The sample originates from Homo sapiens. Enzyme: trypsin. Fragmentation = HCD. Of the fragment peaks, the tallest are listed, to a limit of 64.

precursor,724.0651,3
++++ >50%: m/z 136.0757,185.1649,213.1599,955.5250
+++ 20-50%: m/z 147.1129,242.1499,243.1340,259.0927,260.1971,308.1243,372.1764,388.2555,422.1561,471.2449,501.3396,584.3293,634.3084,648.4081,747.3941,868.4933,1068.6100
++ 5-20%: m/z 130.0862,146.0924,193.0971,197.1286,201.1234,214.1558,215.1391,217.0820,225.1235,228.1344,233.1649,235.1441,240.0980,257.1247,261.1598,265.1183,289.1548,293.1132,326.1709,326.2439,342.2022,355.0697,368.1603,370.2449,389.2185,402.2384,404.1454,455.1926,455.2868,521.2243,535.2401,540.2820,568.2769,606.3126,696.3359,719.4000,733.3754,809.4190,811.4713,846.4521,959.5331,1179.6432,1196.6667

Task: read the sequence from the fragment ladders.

The precursor at m/z 724.0651 with charge 3+ has a neutral mass of 2169.173 Da.

The y series is read from the C-terminus and starts from water plus a proton (19.018):
y1 147.1129: +128.0951 = K
y2 260.1971: +113.0842 = L/I
y3 388.2555: +128.0584 = Q
y4 501.3396: +113.0841 = L/I
y5 648.4081: +147.0685 = F
y6 811.4713: +163.0632 = Y
y7 868.4933: +57.0220 = G
y8 955.5250: +87.0317 = S
y9 1068.6100: +113.0850 = L/I
y10 1196.6667: +128.0567 = Q
Last y ion to whole peptide (MH+): 973.51 = a gap, left open

b series (read from the N-terminus; start 1.007, a proton):
b2 213.1599: +212.1526 = a gap (could be L/I + V, in either order)
b3 326.2439: +113.0840 = L/I
b4 455.2868: +129.0429 = E
b5 584.3293: +129.0425 = E
b6 747.3941: +163.0648 = Y

Between the cleavages of b 747.3941 and y 1196.6667, by the precursor mass: 227.13 = a gap (could be A + R, or L/I + N, or Q + V, in either order)

So far the sequence reads {212.1526}LEEY{227.13}QLSGYFLQLK, with masses in place of the unread parts. Read L as L or I.

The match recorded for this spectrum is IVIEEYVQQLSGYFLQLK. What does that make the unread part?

- IV: calculated 212.152, observed 212.1526
- VQ: calculated 227.127, observed 227.13
Calculated mass 2169.172 Da; observed 2169.173 Da.

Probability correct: 0.99
Identified fragments: 185.1649 = a_2+; 136.0757 = imm. Y; 213.1599 = b_2+; 955.5250 = y_8+; 372.1764 = int(IEE); 243.1340 = int(IE); 747.3941 = b_6+; 868.4933 = y_7+; 584.3293 = b_5+; 648.4081 = y_5+; 501.3396 = y_4+; 147.1129 = y_1+; 242.1499 = int(QL); 308.1243 = int(SGY); 388.2555 = y_3+; 422.1561 = int(EEY); 259.0927 = int(EE); 471.2449 = int(VIEE); 1068.6100 = y_9+; 260.1971 = y_2+; 535.2401 = int(IEEY); 368.1603 = int(GYF); 257.1247 = int(QQ); 455.1926 = int(SGYF); 228.1344 = int(VQ); 389.2185 = int(FLQ); 215.1391 = int(IE-CO); 261.1598 = int(FL); 370.2449 = y_3-H2O+; 293.1132 = int(EY); 811.4713 = y_6+; 455.2868 = b_4+; 214.1558 = int(QL-CO); 521.2243 = int(EEYV); 326.2439 = b_3+; 130.0862 = y_1-NH3+; 404.1454 = int(EEY-H2O); 233.1649 = int(FL-CO); 342.2022 = int(VIE); 1179.6432 = y_10-NH3+; 1196.6667 = y_10+; 265.1183 = int(EY-CO); 225.1235 = int(IE-H2O); 719.4000 = a_6+; 201.1234 = int(LS)